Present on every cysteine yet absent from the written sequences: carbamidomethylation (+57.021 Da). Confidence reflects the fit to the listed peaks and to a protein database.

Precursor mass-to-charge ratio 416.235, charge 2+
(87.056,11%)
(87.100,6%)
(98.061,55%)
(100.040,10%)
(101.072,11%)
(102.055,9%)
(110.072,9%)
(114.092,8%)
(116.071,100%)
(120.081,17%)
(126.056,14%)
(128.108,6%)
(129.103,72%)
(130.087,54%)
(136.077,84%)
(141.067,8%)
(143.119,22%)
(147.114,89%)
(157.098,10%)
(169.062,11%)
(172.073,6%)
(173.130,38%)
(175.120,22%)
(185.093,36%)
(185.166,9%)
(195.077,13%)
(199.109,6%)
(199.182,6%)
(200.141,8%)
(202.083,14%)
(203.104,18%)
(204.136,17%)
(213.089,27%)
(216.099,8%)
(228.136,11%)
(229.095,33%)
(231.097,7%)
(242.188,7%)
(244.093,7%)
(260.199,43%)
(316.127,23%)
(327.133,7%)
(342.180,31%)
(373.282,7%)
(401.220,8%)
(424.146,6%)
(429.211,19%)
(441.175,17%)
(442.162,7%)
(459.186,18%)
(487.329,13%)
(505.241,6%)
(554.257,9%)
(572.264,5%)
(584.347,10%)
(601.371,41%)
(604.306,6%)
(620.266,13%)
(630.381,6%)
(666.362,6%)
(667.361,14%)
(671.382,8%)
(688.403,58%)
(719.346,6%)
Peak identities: 147.114 y1 +K; 260.199 y2 +I; 373.282 y3 +I; 487.329 y4 +N; 601.371 y5 +N; 688.403 y6 +S; 231.097 b2 +(ac)-TS; 459.186 b4 +NN; 129.103 y1-H2O; 130.087 y1-NH3; 242.188 y2-H2O; 584.347 y5-NH3; 671.382 y6-NH3; 213.089 b2-H2O; 327.133 b3-H2O; 441.175 b4-H2O; 442.162 b4-NH3; 554.257 b5-H2O; 116.071 a1; 203.104 a2; 200.141 internal-NI-CO; 202.083 internal-SN; 228.136 internal-NI; 229.095 internal-NN; 316.127 internal-SNN; 342.180 internal-NNI; 429.211 internal-SNNI; 87.056 Imm-N
Rank 1: (ac)-TSNNIIK (0.80); or something else (0.20)

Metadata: Sample from Bombyx mori. Sample conditions: material: whole animal; time: egg, freshly laid (white); stage: egg. The peptides result from digestion with trypsin. Instrument used: Orbitrap Exploris 480. Fragmentation used: HCD.